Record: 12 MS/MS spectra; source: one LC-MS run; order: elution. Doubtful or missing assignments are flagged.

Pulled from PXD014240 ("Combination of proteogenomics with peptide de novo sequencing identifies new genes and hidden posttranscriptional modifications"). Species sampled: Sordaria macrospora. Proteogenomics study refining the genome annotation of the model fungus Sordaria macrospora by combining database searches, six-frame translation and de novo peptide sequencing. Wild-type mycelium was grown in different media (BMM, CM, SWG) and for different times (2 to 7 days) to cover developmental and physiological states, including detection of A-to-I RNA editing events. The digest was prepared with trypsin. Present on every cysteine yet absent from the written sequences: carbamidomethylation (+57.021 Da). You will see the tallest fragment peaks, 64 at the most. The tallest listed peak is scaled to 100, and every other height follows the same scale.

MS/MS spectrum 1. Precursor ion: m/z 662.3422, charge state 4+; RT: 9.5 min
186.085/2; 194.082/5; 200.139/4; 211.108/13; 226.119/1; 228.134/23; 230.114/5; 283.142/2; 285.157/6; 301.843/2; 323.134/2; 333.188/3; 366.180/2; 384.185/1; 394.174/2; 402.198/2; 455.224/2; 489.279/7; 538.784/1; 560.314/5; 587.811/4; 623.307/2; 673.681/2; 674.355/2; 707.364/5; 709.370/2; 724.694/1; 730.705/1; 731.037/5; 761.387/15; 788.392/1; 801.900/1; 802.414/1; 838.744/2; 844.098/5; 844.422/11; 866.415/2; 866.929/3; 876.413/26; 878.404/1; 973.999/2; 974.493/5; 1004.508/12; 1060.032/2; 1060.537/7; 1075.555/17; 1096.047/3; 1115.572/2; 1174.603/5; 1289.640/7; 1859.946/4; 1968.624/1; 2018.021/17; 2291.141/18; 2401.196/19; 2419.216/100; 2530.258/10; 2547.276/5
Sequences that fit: {"QVALGM[+15.9949]NTKKVHEVTHFSGYIDR": "30%"}
Interpreted peaks:
* 200.139 = a2
* 211.108 = b2-NH3
* 228.134 = b2
* 623.307 = y5
* 844.422 = y14++
* 1174.603 = y20++
* 2401.196 = y21-H2O
* 2419.216 = y21

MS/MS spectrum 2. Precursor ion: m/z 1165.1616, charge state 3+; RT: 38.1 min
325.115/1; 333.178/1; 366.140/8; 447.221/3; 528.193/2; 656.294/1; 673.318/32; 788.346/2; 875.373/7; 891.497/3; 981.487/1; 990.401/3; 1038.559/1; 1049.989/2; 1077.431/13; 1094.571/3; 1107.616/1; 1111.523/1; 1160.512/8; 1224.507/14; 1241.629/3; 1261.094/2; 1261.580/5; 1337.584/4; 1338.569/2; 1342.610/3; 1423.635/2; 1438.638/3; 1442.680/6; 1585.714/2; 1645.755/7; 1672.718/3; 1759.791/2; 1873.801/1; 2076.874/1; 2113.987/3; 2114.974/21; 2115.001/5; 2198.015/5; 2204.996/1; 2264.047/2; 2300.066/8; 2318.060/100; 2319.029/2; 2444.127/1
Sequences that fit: not identified

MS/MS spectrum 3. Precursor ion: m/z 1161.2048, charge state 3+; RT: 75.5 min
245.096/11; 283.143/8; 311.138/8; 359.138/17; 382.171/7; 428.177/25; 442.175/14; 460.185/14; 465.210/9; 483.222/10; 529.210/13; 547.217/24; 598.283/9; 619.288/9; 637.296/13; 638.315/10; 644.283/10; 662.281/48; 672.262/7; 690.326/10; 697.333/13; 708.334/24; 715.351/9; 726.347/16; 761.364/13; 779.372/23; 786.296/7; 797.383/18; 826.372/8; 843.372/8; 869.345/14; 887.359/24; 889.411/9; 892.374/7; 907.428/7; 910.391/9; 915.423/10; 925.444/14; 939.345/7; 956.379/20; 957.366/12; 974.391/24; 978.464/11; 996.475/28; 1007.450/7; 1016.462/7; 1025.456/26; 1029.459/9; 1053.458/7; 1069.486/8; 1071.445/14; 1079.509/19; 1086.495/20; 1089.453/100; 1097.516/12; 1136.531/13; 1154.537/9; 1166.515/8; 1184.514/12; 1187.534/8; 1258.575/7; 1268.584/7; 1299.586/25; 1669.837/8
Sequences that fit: {"YFATTAAAQATGPLM[+15.9949]GAATEAGNPIPSGGEPM[+15.9949]NTSP": "90%"}
Precursor mass error: +3.2 ppm
Backbone bonds with an ion: 12 of 35
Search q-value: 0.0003
Interpreted peaks:
* 245.096 = PM[+15.9949] internal
* 283.143 = a2
* 311.138 = b2
* 359.138 = PM[+15.9949]N internal
* 382.171 = b3
* 428.177 = PSGGE internal
* 460.185 = PM[+15.9949]NT internal
* 465.210 = b4-H2O
* 483.222 = b4
* 547.217 = y5-H2O
* 598.283 = y6-CH4SO
* 637.296 = b6-H2O
* 662.281 = y6
* 708.334 = b7-H2O
* 726.347 = b7
* 779.372 = b8-H2O
* 797.383 = b8
* 887.359 = y9-H2O
* 907.428 = b9-H2O
* 925.444 = b9
* 974.391 = y10-H2O
* 978.464 = b10-H2O
* 996.475 = b10
* 1025.456 = y11-CH4SO
* 1071.445 = y11-H2O
* 1079.509 = b11-H2O
* 1089.453 = y11
* 1097.516 = b11
* 1136.531 = b12-H2O
* 1154.537 = b12
* 1184.514 = y12-H2O
* 1299.586 = y13

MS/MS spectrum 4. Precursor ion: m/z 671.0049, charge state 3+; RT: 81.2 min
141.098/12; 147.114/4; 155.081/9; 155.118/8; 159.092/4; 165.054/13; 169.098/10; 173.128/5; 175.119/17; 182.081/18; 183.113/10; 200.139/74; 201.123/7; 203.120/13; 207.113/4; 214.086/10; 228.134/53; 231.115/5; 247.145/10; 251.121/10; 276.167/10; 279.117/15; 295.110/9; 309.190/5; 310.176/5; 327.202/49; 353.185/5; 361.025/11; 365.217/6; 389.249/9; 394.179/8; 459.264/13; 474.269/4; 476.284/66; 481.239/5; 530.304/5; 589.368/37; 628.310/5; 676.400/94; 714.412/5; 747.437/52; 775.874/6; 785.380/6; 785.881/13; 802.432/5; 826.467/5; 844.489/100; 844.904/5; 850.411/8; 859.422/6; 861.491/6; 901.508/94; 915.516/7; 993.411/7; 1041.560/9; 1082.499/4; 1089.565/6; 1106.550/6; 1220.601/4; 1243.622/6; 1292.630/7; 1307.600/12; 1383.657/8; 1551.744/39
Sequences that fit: {"NLVFMVSDGM[+15.9949]GPASLSLTR": "50%", "NLVFM[+15.9949]VSDGMGPASLSLTR": "50%"}
Interpreted peaks for the leading candidate:
* 155.081 = GP internal
* 169.098 = PA internal
* 173.128 = SL-CO internal
* 175.119 = y1
* 183.113 = SL-H2O internal
* 200.139 = a2
* 201.123 = SL internal
* 203.120 = MV-CO internal
* 228.134 = b2
* 231.115 = MV internal
* 247.145 = VF internal
* 251.121 = FM-CO internal
* 276.167 = y2
* 279.117 = FM internal
* 309.190 = b3-H2O
* 310.176 = b3-NH3
* 327.202 = b3
* 365.217 = y7-H2O++
* 389.249 = y3
* 474.269 = b4
* 476.284 = y4
* 589.368 = y5
* 676.400 = y6
* 747.437 = y7
* 844.489 = y8
* 901.508 = y9
* 1220.601 = y12
* 1243.622 = y13-CH4SO

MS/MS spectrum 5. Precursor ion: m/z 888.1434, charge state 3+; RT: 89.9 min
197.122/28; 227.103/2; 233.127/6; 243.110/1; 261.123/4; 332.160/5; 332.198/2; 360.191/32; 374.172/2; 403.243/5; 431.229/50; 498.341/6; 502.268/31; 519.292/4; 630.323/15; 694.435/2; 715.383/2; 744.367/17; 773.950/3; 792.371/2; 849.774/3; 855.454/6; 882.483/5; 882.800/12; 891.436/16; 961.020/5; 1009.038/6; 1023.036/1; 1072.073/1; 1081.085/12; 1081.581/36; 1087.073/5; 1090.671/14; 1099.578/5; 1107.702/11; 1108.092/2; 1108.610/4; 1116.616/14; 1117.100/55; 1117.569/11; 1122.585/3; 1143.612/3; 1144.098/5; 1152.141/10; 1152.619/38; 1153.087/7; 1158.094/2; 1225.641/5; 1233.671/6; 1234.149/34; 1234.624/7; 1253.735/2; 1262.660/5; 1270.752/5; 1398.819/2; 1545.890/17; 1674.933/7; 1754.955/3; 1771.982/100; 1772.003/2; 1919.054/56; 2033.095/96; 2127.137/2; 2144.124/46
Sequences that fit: no peptide assigned

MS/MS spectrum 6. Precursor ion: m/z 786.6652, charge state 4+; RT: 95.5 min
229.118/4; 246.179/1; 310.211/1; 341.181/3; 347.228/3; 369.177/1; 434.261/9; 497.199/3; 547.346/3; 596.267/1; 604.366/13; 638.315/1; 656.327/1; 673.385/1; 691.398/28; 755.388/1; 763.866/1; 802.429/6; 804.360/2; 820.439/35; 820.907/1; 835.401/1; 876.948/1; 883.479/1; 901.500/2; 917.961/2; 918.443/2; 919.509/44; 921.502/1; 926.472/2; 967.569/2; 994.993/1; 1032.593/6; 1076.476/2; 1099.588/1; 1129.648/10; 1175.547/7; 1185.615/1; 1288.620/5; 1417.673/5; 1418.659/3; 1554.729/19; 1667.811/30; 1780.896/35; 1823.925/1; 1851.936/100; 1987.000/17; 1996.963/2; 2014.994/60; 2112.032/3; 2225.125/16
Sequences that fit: {"[-17.0265]-QVNGDVAHNSAVIEHLLAYPIVESGISTVK": "99%"}
Precursor mass error: +0.6 ppm
Backbone bonds with an ion: 22 of 29
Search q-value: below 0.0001
Interpreted peaks:
* 229.118 = VE internal
* 246.179 = y2
* 310.211 = PIV internal
* 347.228 = y3
* 434.261 = y4
* 497.199 = b5
* 547.346 = y5
* 596.267 = b6
* 604.366 = y6
* 673.385 = y7-H2O
* 691.398 = y7
* 802.429 = y8-H2O
* 804.360 = b8
* 820.439 = y8
* 901.500 = y9-H2O
* 917.961 = b18-NH3++
* 919.509 = y9
* 921.502 = y26+++
* 926.472 = b18++
* 1032.593 = y10
* 1076.476 = b11
* 1129.648 = y11
* 1175.547 = b12
* 1288.620 = b13
* 1417.673 = b14
* 1554.729 = b15
* 1667.811 = b16
* 1780.896 = b17
* 1851.936 = b18
* 1987.000 = a19
* 2014.994 = b19
* 2112.032 = b20
* 2225.125 = b21

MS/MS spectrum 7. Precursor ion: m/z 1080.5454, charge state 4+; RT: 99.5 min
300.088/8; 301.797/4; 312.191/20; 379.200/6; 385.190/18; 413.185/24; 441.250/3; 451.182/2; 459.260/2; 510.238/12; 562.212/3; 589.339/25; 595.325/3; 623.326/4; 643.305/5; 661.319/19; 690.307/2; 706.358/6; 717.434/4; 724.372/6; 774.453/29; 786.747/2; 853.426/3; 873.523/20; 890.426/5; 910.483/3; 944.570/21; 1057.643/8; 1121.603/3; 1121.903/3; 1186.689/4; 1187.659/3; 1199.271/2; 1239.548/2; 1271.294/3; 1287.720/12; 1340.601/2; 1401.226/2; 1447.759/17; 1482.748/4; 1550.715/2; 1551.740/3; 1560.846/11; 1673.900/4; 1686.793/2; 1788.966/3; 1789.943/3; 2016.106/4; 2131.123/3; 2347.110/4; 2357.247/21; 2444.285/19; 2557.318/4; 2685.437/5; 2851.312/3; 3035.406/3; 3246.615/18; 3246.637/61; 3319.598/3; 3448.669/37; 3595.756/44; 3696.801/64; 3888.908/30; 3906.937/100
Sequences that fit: {"[-17.0265]-QGMLPLTFSDPADYDKLSPEDKVDILCTELAVGKPITMK": "99%"}
Precursor mass error: +1.4 ppm
Backbone bonds with an ion: 25 of 38
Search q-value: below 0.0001
Interpreted peaks:
* 312.191 = PLT internal
* 379.200 = y3
* 385.190 = a4
* 413.185 = b4
* 451.182 = TFSD internal
* 459.260 = PLTF internal
* 510.238 = b5
* 562.212 = PADYD internal
* 589.339 = y5
* 595.325 = a6
* 623.326 = b6
* 661.319 = PLTFSD internal
* 690.307 = PADYDK internal
* 706.358 = b7-H2O
* 717.434 = y6
* 724.372 = b7
* 774.453 = y7
* 853.426 = b8-H2O
* 873.523 = y8
* 944.570 = y9
* 1057.643 = y10
* 1121.603 = y20-H2O++
* 1186.689 = y11
* 1199.271 = y32+++
* 1287.720 = y12
* 1447.759 = y13
* 1560.846 = y14
* 1673.900 = y15
* 1788.966 = y16
* 2016.106 = y18
* 2131.123 = y19
* 2357.247 = y21
* 2444.285 = y22
* 2557.318 = y23
* 2685.437 = y24
* 3246.637 = y29
* 3448.669 = y31
* 3595.756 = y32
* 3696.801 = y33
* 3888.908 = y35-H2O
* 3906.937 = y35

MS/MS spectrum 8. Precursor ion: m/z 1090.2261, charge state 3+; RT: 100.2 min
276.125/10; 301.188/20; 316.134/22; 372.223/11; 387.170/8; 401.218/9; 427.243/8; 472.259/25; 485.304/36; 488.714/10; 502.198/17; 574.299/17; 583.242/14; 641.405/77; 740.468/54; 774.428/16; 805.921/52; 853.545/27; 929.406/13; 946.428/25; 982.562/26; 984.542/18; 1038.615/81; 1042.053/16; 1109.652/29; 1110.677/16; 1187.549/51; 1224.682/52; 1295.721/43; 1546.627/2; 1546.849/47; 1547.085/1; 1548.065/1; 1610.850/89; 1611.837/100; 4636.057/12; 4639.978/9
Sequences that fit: {"QVEDAGAQFVAAPVFGAPAM[+15.9949]ADAGQLVGVLAGPK": "90%"}
Precursor mass error: -1.0 ppm
Backbone bonds with an ion: 13 of 33
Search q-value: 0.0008
Interpreted peaks:
* 301.188 = y3
* 372.223 = y4
* 387.170 = APAM[+15.9949] internal
* 401.218 = PVFG internal
* 485.304 = y5
* 583.242 = b6-NH3
* 641.405 = y7
* 740.468 = y8
* 805.921 = y17++
* 853.545 = y9
* 929.406 = b9-NH3
* 946.428 = b9
* 1038.615 = y11
* 1109.652 = y12
* 1187.549 = b12
* 1224.682 = y13
* 1295.721 = y14
* 1546.849 = y17-CH4SO
* 1610.850 = y17

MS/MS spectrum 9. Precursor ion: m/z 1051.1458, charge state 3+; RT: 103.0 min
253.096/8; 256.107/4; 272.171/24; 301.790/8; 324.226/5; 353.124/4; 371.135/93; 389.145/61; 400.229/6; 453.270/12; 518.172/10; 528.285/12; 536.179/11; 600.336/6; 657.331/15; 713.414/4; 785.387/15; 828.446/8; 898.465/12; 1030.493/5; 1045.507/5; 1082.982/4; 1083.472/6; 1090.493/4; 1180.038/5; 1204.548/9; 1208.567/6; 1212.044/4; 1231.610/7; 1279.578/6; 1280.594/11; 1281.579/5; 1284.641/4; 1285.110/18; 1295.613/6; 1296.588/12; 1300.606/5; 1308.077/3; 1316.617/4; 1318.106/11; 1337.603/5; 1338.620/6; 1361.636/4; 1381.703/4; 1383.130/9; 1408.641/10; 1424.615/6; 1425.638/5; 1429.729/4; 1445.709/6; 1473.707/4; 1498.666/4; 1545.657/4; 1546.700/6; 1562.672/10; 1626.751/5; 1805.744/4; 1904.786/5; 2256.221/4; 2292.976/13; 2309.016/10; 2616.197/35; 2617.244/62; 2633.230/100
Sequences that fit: {"DSWMPIIEFLDDQHESYM[+15.9949]LQEQQPR": "99%"}
Precursor mass error: +2.9 ppm
Backbone bonds with an ion: 13 of 24
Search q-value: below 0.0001
Interpreted peaks:
* 272.171 = y2
* 324.226 = PII internal
* 371.135 = b3-H2O
* 389.145 = b3
* 400.229 = y3
* 453.270 = PIIE internal
* 528.285 = y4
* 600.336 = PIIEF internal
* 657.331 = y5
* 785.387 = y6
* 898.465 = y7
* 1045.507 = y8
* 1090.493 = y17++
* 1208.567 = y9
* 1231.610 = y10-CH4SO
* 1295.613 = y10
* 1316.617 = y21++
* 2309.016 = y18

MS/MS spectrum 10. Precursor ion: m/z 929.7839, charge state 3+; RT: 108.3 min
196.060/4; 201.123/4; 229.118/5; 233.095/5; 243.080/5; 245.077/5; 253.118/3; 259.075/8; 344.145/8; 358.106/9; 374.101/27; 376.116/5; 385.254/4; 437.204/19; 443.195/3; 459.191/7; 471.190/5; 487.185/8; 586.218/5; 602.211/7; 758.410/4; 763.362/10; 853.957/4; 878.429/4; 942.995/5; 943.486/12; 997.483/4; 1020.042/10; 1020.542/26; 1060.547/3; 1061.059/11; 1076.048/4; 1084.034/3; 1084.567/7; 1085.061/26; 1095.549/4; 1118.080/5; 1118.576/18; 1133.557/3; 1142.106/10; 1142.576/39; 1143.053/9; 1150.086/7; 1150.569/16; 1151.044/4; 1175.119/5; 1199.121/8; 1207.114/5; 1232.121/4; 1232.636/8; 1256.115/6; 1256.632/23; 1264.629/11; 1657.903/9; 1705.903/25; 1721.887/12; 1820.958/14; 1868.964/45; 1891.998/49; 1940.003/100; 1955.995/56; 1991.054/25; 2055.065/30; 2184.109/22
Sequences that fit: {"EMDLDEVAYGFLTVANETM[+15.9949]TRPIR": "70%", "EM[+15.9949]DLDEVAYGFLTVANETMTRPIR": "20%"}
Interpreted peaks for the leading candidate:
* 233.095 = a2
* 243.080 = b2-H2O
* 344.145 = DLD internal
* 358.106 = b3-H2O
* 376.116 = b3
* 385.254 = y3
* 471.190 = b4-H2O
* 586.218 = b5-H2O
* 1084.034 = y19-NH3++
* 1657.903 = y15-CH4SO
* 1721.887 = y15
* 1820.958 = y16-CH4SO
* 1891.998 = y17-CH4SO
* 1955.995 = y17
* 1991.054 = y18-CH4SO
* 2055.065 = y18
* 2184.109 = y19

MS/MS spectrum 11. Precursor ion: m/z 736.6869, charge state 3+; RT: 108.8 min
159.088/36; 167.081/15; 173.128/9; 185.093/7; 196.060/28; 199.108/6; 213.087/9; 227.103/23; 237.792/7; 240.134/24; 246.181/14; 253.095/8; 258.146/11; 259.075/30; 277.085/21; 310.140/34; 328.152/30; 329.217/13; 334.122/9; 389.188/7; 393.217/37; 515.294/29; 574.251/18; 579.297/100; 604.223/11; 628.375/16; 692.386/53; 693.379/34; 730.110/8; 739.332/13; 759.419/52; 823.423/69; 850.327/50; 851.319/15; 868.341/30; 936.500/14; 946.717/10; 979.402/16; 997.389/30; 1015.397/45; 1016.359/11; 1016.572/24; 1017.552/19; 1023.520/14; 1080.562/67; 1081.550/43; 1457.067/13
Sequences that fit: {"EM[+15.9949]PETYTFLGSLMLWM[+15.9949]VK": "99%"}
Precursor mass error: +1.6 ppm
Backbone bonds with an ion: 11 of 17
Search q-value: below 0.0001
Interpreted peaks:
* 199.108 = PE-CO internal
* 213.087 = b2-CH4SO
* 227.103 = PE internal
* 240.134 = LGS-H2O internal
* 246.181 = y2
* 258.146 = LGS internal
* 259.075 = b2-H2O
* 277.085 = b2
* 310.140 = b3-CH4SO
* 328.152 = PET internal
* 329.217 = y3-CH4SO
* 334.122 = WM[+15.9949] internal
* 389.188 = GSLM internal
* 393.217 = y3
* 515.294 = y4-CH4SO
* 579.297 = y4
* 604.223 = b5
* 692.386 = y5
* 739.332 = PETYTF internal
* 759.419 = y6-CH4SO
* 823.423 = y6
* 850.327 = b7-H2O
* 868.341 = b7
* 936.500 = y7
* 997.389 = b8-H2O
* 1015.397 = b8
* 1080.562 = y9

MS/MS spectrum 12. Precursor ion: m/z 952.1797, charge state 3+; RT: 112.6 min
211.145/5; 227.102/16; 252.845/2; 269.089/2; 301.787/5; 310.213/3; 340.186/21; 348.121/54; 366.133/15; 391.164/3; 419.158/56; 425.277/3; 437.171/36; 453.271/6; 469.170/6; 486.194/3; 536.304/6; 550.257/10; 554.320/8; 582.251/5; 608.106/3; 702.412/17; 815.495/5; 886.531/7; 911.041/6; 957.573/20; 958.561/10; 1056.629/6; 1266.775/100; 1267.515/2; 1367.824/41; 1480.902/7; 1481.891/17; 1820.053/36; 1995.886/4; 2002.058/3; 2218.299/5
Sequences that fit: no peptide assigned